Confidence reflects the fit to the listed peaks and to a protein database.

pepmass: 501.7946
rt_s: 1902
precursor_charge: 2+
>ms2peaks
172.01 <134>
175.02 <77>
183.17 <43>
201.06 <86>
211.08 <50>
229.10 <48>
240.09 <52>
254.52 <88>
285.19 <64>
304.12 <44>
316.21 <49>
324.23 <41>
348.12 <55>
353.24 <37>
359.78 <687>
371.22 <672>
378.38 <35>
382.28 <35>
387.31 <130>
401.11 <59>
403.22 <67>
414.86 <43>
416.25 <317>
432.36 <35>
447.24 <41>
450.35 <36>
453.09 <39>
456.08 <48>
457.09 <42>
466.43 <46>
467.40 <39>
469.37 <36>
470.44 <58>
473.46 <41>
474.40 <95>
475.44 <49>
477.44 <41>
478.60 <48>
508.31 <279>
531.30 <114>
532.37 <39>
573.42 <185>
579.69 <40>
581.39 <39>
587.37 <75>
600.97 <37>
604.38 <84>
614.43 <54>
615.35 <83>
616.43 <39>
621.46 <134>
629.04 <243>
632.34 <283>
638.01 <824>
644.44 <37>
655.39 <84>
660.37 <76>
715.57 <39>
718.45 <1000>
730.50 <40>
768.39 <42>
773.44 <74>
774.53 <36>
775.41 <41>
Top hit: GNLPLHPVR (99%)
Modifications: none
Chemical formula: C45H75N15O11
Precursor mass error: -2.4 ppm
Bond coverage: 6 of 8
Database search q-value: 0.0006
Peak annotations: 718.45 y6 | 359.78 y6²⁺ | 371.22 y3 | 416.25 y7²⁺ | 632.34 b6 | 508.31 y4 | 172.01 b2 | 621.46 y5 | 254.52 y4²⁺ | 604.38 y5-NH3 or a6 | 615.35 b6-NH3 | 175.02 y1 | 285.19 b3 | 614.43 b6-H2O | 616.43 b6-NH3 isotope | 353.24 y3-H2O | 382.28 b4

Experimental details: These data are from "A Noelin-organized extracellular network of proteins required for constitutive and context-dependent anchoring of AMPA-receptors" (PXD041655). Species in the dataset: Mus musculus and Rattus norvegicus. Sample conditions: method: Orbitrap Elite, nanoLC-MS/MS, CID top-10, positive; genotype: Noelin-1/2/3 triple knockout; treatment: affinity purification with anti-GluA1-4 antibody mix. The peptides result from digestion with trypsin. For these spectra the fragmentation method was CID. The fragment scans are low resolution (about ±0.5 m/z).